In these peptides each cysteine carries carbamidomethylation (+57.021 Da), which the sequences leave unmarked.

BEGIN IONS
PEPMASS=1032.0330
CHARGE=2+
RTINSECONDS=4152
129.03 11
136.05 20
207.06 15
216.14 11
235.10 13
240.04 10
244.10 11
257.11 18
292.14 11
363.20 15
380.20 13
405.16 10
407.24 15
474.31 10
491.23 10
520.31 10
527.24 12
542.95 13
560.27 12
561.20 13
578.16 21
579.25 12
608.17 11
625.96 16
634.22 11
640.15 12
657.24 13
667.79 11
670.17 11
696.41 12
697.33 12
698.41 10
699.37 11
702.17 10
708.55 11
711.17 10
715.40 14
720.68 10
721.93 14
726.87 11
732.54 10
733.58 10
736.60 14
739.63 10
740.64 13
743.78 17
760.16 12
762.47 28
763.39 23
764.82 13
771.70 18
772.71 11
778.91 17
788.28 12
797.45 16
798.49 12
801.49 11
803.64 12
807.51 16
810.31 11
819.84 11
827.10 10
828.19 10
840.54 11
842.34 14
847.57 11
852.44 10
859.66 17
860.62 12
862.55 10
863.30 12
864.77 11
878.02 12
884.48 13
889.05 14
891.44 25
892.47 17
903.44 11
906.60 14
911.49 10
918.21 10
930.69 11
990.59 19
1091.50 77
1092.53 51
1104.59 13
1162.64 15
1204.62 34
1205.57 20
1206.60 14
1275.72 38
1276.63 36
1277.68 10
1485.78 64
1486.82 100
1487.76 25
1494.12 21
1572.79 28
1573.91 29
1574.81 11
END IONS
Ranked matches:
1) AYQQSPIAITVEGANIMTR	0.99
Calculated monoisotopic mass: 2062.0517 Da
Precursor mass error: -0.1 ppm
Intensity explained: 40%
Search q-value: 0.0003
Neutral mass: 2062.051 Da
Labelled peaks:
136.05 imm. Y
207.06 a(2)
235.10 b(2)
363.20 b(3)
407.24 y(3)
474.31 b(4)-NH3
491.23 b(4)
520.31 y(4)
560.27 b(5)-H2O
561.20 b(5)-NH3
578.16 b(5)
634.22 y(5)
657.24 b(6)-H2O
762.47 y(7)
788.28 b(7)
842.34 b(8)-NH3
891.44 y(8)
892.47 y(8) 13C
990.59 y(9)
1091.50 y(10)
1092.53 y(10) 13C
1204.62 y(11)
1205.57 y(11) 13C
1275.72 y(12)
1276.63 y(12) 13C
1485.78 y(14)
1572.79 y(15)
1573.91 y(15) 13C

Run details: Peptides were generated by digestion with trypsin. Note that the data were acquired on Orbitrap Fusion with HCD fragmentation. The fragment scans are low resolution (about ±0.5 m/z).